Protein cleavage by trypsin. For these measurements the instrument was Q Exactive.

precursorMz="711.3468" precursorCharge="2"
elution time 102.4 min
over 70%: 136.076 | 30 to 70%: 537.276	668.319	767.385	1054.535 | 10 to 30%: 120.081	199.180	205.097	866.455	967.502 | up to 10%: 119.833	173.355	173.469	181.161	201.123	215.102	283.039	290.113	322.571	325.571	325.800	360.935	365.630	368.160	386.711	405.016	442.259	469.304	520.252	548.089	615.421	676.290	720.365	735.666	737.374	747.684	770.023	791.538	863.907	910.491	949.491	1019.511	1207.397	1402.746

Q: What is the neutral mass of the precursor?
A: 1420.679 Da, from (m/z − 1.00728) × 2.

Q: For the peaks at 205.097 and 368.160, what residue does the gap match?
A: gap=163.063; residue=tyrosine (Y); residue mass=163.063

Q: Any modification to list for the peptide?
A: No reportable modification.

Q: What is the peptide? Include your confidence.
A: FGYSTVVMGASFR
Probability: 0.99
Competing matches: none close

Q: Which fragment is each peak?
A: y5 (537.276), y6 (668.319), y7 (767.385), y8 (866.455), y9 (967.502), y10 (1054.535), b2 (205.097), b3 (368.160), y5-NH3 (520.252), y9-H2O (949.491), internal TV (201.123), F immonium (120.081), Y immonium (136.076)

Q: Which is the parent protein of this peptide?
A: Transaldolase (TALDO1, A0A671TRA6), residues 228 to 240.